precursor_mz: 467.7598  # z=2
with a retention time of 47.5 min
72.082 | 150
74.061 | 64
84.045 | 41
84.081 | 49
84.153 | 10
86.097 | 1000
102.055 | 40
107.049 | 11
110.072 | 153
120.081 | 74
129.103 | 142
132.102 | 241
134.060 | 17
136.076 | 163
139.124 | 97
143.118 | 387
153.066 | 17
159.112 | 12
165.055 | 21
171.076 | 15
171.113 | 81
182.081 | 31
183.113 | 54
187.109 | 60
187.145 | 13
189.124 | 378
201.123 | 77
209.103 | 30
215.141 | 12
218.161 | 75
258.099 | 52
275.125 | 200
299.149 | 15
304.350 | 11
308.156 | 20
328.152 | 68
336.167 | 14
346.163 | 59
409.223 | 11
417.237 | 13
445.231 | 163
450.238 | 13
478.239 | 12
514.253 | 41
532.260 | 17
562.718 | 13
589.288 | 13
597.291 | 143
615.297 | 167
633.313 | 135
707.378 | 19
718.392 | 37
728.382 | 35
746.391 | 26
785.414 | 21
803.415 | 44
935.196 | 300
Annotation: 132.10 (y1 +I), 189.12 (y2 +G), 275.13 (b2 +HH), 346.16 (b3 +A), 445.23 (b4 +V), 532.26 (b5 +S), 633.31 (b6 +T), 746.39 (b7 +L), 803.42 (b8 +G), 171.11 (y2-H2O), 328.15 (b3-H2O), 514.25 (b5-H2O), 615.30 (b6-H2O), 308.16 (b6-H2O++), 728.38 (b7-H2O), 785.41 (b8-H2O), 417.24 (a4), 159.11 (VS-CO internal), 187.11 (VS internal), 187.15 (TL-CO internal), 209.10 (HA internal), 215.14 (TL internal), 72.08 (immonium V), 74.06 (immonium T), 86.10 (immonium L/I), 110.07 (immonium H)
Top hit: HHAVSTLGI
Confidence: very strong, 99%
Mods: none
Elemental formula: C41H67N13O12
Monoisotopic mass: 933.5032 Da
Mass error: +2.0 ppm
Share of listed intensity explained: 62%
Cleavages seen: 7 of 8
From protein: Inactive hydroxysteroid dehydrogenase-like protein 1 (HSDL1, Q3SXM5)
Taxon: Homo sapiens
Stretches of unproven order: none

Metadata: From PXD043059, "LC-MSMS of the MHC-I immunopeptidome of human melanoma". The sample derives from Homo sapiens. Which protease was used? None; the peptides were measured undigested. Analysis was carried out on orbitrap.